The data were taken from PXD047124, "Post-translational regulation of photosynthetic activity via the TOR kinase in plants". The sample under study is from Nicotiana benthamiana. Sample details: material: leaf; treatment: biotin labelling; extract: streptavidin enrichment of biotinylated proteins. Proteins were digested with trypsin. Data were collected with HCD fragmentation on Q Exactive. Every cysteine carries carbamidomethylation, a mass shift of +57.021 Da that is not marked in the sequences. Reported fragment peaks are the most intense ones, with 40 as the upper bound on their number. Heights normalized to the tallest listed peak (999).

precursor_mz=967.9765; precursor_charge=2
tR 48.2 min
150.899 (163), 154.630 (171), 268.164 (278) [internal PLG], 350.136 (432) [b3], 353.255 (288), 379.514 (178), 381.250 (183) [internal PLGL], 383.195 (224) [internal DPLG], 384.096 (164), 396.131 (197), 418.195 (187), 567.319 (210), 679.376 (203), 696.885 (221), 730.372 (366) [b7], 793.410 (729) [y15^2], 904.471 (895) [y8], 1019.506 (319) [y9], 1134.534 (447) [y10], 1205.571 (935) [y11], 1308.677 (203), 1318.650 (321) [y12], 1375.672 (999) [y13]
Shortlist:
1. SFDPLGLADDPEAFAELK [90%]
Modifications: none | Matched intensity: 74% | Backbone bonds with an ion: 7 of 17 | Precursor neutral mass: 1933.938 Da